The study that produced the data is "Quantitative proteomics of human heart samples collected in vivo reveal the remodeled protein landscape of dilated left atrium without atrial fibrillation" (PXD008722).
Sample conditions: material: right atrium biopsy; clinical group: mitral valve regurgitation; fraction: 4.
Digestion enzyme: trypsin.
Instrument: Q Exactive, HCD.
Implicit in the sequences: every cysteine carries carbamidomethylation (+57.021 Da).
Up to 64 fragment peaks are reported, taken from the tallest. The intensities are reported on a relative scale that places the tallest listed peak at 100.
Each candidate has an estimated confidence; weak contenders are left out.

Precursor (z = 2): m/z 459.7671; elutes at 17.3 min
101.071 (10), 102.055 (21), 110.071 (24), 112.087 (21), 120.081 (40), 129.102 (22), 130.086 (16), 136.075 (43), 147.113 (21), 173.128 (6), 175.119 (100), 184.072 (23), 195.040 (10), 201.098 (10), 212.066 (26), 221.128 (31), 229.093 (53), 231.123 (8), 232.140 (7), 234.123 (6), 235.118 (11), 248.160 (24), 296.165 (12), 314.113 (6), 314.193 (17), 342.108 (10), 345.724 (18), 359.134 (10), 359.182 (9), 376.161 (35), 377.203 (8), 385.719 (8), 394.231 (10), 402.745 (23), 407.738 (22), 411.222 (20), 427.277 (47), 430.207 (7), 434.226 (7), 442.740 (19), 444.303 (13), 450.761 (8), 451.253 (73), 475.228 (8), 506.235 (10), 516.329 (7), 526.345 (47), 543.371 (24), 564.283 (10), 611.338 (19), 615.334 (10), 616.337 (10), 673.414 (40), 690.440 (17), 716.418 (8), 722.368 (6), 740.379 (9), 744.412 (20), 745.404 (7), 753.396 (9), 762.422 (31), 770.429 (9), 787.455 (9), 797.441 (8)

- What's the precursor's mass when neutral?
  (m/z − 1.00728) × 2 = 917.520 Da.

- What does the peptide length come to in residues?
  It contains 7 residues.

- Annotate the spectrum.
  - imm(R-NH3), 112.087
- imm(F), 120.081
- y1, 175.119
- a2, 201.098
- b2-NH3, 212.066
- b2, 229.093
- y2-NH3, 314.193
- y5 2+, 345.724
- b3-NH3, 359.134
- b3, 376.161
- y6-NH3 2+, 394.231
- y6 2+, 402.745
- y3-NH3, 427.277
- y3, 444.303
- precursor-H2O 2+, 450.761
- precursor-NH3 2+, 451.253
- b4, 475.228
- internal FVIR, 516.329
- y4-NH3, 526.345
- y4, 543.371
- y5-NH3, 673.414
- y5, 690.440
- a6, 716.418
- b6, 744.412
- y6-NH3, 787.455

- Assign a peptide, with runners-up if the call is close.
  NNFVIRR, near certain

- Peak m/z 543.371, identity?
  For m/z 543.371, the assignment is y4: the last 4 residues (VIRR), charge 1+.

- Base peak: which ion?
  m/z 175.119: y1, the last residue (R), charge 1+.

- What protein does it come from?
  EGF-containing fibulin-like extracellular matrix protein 1 (EFEMP1, Q12805), residues 135 to 141.